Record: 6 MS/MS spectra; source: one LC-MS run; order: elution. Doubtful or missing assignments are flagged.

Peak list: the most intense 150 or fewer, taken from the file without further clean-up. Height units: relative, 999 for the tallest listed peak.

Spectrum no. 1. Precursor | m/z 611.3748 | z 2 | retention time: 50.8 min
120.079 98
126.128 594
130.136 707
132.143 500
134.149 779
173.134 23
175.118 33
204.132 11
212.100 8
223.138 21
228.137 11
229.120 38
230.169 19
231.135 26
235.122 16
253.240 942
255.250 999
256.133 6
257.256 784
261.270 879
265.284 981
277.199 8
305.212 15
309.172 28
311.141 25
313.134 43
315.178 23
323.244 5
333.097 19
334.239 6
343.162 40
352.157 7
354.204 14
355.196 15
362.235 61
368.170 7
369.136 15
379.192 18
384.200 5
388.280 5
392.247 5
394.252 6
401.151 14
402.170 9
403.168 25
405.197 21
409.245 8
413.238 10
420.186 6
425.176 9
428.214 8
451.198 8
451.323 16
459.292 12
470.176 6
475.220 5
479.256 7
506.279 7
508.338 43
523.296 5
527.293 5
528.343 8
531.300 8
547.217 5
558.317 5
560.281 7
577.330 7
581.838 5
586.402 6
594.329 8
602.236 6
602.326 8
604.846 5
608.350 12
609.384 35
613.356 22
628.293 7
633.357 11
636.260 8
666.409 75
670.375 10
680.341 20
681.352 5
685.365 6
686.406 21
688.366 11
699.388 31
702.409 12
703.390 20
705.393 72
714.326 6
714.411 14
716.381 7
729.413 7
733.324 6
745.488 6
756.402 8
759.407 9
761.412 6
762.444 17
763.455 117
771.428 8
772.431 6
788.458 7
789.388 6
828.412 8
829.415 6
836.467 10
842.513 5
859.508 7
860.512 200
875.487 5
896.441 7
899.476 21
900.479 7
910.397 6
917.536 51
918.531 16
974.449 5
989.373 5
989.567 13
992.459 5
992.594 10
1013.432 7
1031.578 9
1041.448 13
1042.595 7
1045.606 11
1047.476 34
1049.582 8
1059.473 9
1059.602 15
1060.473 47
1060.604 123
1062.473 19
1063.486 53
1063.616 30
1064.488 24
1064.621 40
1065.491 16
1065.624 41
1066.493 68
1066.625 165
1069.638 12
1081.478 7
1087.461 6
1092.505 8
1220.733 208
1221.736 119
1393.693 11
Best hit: [TMTpro]-GPPGTGK[TMTpro] (confidence 85%)
Matched intensity: 33% | Bonds covered: 6 of 6
Labelled peaks: 134.149: reporter, 130.136: reporter, 126.128: reporter, 132.143: reporter, 860.512: y6, 1221.736: precursor, 763.455: y5, 666.409: y4, 362.235: b1, 508.338: y2, 609.384: y3, 613.356: b4, 451.323: y1, 305.212: cleaved tag, 714.411: b5, 459.292: b2, 528.343: a3, 771.428: b6, 772.431: b6 isotope, 334.239: a1, 842.513: y6-H2O

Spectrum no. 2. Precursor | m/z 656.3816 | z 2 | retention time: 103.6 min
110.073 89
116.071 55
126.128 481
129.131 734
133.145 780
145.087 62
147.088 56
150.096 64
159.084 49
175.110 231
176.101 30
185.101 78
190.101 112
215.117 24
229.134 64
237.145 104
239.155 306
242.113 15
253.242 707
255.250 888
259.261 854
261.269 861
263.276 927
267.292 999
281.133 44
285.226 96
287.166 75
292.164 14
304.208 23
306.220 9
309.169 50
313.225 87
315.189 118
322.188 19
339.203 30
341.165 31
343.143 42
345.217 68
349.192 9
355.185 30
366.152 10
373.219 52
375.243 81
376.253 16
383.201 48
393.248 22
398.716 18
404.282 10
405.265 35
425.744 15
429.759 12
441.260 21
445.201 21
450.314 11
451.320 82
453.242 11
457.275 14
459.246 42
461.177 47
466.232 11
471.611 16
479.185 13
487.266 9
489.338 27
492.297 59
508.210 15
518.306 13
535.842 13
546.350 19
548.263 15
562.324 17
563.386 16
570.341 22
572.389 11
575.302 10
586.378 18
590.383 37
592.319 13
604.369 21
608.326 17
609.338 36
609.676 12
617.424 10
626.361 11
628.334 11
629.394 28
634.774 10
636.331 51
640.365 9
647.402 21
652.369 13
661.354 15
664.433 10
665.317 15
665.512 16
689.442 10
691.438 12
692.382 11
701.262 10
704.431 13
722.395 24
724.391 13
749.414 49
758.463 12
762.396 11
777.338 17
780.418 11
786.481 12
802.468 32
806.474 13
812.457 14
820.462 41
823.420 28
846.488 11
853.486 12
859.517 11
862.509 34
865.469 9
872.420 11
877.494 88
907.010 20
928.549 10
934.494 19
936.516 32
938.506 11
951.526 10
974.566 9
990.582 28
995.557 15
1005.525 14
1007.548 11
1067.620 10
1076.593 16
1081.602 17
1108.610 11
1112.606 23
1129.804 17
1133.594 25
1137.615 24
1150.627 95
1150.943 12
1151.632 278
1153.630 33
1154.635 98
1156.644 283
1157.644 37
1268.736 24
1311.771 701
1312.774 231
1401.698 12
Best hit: [TMTpro]-ALTTEGIFR (confidence 60%)
Labelled peaks: 133.145: reporter, 129.131: reporter, 126.128: reporter, 877.494: b6, 492.297: y4, 820.462: b5, 590.383: b3, 936.516: y8, 802.468: b5-H2O, 823.420: y7, 990.582: b7, 489.338: b2, 722.395: y6, 322.188: y2, 376.253: b1, 691.438: b4

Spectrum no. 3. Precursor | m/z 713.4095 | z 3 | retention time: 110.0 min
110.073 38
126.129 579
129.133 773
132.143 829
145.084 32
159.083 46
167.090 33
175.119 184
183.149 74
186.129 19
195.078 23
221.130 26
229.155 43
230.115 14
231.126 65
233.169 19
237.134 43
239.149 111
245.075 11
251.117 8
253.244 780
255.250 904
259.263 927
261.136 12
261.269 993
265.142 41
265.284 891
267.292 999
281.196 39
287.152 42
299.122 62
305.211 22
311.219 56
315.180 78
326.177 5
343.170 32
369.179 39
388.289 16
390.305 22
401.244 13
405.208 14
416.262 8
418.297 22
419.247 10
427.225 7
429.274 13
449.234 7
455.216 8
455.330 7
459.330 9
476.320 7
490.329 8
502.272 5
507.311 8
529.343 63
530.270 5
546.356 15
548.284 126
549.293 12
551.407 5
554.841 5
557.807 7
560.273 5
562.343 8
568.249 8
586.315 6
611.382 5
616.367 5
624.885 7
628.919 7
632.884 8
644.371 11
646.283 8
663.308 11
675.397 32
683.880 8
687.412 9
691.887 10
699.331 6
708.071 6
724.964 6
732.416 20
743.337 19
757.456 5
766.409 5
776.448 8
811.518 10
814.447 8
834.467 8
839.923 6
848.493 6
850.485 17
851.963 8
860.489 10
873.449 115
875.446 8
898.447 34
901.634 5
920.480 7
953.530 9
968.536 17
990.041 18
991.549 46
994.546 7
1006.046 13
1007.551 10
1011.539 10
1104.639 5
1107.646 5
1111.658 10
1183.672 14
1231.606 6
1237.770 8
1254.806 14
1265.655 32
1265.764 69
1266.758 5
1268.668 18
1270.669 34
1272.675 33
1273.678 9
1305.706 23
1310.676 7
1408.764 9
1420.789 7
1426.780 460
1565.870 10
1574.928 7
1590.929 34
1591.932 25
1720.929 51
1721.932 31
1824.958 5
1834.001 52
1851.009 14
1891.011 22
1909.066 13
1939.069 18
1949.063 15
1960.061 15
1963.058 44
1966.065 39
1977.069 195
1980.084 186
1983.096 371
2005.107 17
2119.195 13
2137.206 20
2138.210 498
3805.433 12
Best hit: [TMTpro]-LQETGK[TMTpro]PLDEMLR (confidence 90%)
Matched intensity: 29% | Bonds covered: 10 of 12
Labelled peaks: 132.143: reporter, 129.133: reporter, 126.129: reporter, 2138.210: precursor, 175.119: y1, 548.284: y4, 873.449: y7, 1265.764: b6, 1834.001: b11-NH3, 1720.929: y12, 1590.929: b9, 675.397: b3, 1721.932: y12 isotope, 1591.932: b9 isotope, 305.211: cleaved tag, 418.297: b1, 390.305: a1, 732.416: y10++, 546.356: b2, 1851.009: b11, 663.308: y5, 644.371: y8-H2O++, 419.247: y3, 860.489: b10++, 646.283: y5-NH3, 776.448: b4, 1237.770: a6, 1266.758: b6 isotope, 530.270: y4-H2O

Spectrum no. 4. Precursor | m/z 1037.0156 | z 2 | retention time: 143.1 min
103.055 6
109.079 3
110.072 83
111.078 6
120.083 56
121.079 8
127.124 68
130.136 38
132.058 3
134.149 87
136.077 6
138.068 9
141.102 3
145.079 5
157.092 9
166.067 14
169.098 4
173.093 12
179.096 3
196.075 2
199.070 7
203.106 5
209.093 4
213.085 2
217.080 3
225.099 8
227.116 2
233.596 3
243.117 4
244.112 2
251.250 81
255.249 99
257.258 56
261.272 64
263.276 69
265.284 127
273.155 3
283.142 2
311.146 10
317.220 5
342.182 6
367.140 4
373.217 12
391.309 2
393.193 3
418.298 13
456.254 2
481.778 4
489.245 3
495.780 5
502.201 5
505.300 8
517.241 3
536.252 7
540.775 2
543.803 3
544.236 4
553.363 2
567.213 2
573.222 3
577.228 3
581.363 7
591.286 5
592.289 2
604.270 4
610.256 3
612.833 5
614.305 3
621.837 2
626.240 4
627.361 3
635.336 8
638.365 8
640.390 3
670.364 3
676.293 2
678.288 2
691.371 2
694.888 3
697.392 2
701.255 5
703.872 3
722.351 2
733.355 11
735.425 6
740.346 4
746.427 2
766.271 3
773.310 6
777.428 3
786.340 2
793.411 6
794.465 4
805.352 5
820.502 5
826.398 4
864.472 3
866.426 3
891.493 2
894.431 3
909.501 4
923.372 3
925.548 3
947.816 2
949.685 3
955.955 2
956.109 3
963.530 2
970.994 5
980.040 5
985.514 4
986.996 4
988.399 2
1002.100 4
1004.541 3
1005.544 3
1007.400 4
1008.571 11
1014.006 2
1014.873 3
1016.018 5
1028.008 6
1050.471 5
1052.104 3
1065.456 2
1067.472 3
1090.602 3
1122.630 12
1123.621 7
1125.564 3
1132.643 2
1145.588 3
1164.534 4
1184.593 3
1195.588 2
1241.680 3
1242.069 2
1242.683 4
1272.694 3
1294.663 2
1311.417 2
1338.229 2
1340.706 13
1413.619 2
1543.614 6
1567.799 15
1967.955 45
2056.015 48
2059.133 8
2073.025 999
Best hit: [TMTpro]-LYGPSSVNFAEDFVHS (confidence 85%)
Matched intensity: 59% | Bonds covered: 11 of 15
Labelled peaks: 2073.025: precursor, 134.149: reporter, 110.072: imm. H, 127.124: reporter, 120.083: imm. F, 1967.955: b15, 130.136: reporter, 1340.706: b10, 418.298: b1, 1122.630: b8, 1008.571: b7, 225.099: y2-H2O, 581.363: b2, 735.425: b4, 1028.008: precursor-H2O++, 136.077: imm. Y, 342.182: y3, 909.501: b6, 1164.534: y10, 604.270: y5, 489.245: y4, 891.493: b6-H2O, 553.363: a2, 1065.456: y9, 786.340: y7-H2O

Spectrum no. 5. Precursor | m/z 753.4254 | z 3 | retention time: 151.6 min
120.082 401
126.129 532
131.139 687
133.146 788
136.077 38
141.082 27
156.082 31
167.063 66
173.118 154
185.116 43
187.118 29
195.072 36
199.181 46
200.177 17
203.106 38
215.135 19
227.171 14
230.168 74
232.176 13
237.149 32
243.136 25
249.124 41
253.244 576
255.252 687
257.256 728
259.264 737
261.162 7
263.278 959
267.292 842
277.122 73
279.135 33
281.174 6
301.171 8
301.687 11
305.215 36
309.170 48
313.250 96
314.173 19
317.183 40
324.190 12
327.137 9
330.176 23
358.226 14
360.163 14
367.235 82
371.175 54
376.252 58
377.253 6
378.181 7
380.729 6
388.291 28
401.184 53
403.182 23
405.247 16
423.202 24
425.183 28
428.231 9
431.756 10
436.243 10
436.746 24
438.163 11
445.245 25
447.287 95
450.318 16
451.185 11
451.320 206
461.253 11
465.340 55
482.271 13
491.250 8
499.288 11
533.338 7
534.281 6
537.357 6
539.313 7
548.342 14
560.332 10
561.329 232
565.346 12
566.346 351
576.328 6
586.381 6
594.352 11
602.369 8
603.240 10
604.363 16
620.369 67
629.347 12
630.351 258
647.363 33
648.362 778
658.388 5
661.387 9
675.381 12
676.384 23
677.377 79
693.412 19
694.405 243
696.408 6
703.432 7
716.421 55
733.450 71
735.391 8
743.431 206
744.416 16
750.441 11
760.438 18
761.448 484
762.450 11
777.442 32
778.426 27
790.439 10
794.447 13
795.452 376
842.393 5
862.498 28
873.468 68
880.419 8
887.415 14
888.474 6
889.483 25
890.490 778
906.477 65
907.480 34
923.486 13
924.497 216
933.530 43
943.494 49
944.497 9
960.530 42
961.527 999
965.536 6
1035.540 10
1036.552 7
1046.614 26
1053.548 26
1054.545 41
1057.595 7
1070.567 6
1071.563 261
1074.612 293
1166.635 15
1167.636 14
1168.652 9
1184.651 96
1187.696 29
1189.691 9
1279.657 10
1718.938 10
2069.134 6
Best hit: [TMTpro]-AANSLEALIFETQDK[TMTpro] (confidence 75%)
Labelled peaks: 961.527: b7, 133.146: reporter, 890.490: b6, 648.362: b4, 131.139: reporter, 126.129: reporter, 761.448: b5, 120.082: imm. F, 795.452: y4, 566.346: y2, 1074.612: b8, 1071.563: y6, 630.351: b4-H2O, 694.405: y3, 561.329: b3, 924.497: y5, 451.320: y1, 743.431: b5-H2O, 1184.651: y7, 447.287: b2, 677.377: y3-NH3, 733.450: a5, 873.468: b6-NH3, 620.369: a4, 376.252: b1, 933.530: a7, 1054.545: y6-NH3, 305.215: cleaved tag, 777.442: y4-H2O, 1187.696: b9, 862.498: a6, 778.426: y4-NH3, 1046.614: a8, 1053.548: y6-H2O, 243.136: internal-LE, 314.173: internal-LEA, 744.416: b5-NH3, 1166.635: y7-H2O, 1167.636: y7-H2O isotope, 548.342: y2-H2O, 762.450: b5 isotope, 491.250: internal-IFET, 261.162: internal-IF, 533.338: a3, 377.253: b1 isotope

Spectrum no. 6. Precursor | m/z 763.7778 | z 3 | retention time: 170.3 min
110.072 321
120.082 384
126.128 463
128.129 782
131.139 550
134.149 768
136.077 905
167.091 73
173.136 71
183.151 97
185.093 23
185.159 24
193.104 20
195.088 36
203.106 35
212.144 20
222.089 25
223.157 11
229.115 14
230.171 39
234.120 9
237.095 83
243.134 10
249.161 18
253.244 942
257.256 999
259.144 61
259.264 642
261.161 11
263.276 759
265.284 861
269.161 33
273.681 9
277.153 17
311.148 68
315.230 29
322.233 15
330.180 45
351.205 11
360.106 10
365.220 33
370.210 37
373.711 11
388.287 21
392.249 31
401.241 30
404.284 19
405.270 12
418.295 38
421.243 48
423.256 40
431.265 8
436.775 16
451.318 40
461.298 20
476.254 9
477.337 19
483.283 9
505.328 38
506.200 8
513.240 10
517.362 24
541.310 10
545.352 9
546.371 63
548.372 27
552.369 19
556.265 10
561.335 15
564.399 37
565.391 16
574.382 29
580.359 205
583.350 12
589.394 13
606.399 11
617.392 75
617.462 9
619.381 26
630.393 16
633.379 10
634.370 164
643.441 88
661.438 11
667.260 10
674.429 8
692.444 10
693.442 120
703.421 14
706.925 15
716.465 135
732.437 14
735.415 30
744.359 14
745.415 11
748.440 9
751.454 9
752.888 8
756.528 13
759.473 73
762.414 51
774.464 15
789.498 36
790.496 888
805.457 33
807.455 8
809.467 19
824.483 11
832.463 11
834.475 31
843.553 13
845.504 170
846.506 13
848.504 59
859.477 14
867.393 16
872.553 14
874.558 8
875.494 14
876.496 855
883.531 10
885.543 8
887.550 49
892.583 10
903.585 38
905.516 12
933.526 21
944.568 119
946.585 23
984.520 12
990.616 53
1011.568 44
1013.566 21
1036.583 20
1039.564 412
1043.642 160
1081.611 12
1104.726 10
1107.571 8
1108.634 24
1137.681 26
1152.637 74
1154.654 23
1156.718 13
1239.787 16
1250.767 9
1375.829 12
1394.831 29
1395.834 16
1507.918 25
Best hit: [TMTpro]-SLEEIYLFSLPIK[TMTpro]E (confidence 99%)
Matched intensity: 47% | Bonds covered: 11 of 13
Labelled peaks: 136.077: imm. Y, 790.496: y4, 876.496: b5, 128.129: reporter, 134.149: reporter, 131.139: reporter, 126.128: reporter, 1039.564: b6, 120.082: imm. F, 580.359: y2, 634.370: b3, 693.442: y3, 643.441: internal-PIK[TMTpro], 1152.637: b7, 848.504: a5, 990.616: y6, 1011.568: a6, 505.328: b2, 903.585: y5, 392.249: b1, 1137.681: y7, 477.337: a2, 756.528: internal-LPIK[TMTpro], 1250.767: y8

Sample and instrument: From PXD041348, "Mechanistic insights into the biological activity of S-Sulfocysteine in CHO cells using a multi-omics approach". Sample species: Cricetulus griseus. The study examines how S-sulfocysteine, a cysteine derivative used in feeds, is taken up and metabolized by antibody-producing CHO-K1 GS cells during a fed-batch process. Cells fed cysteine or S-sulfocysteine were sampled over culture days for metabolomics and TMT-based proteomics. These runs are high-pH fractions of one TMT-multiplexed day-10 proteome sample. Sample details: run type: fraction series; strain: CHO-K1 GS; material: cells; extract: tryptic peptides, high pH reversed-phase fraction; fraction: fraction 3. The peptides come from proteins digested with trypsin. Spectrometer: timsTOF Pro.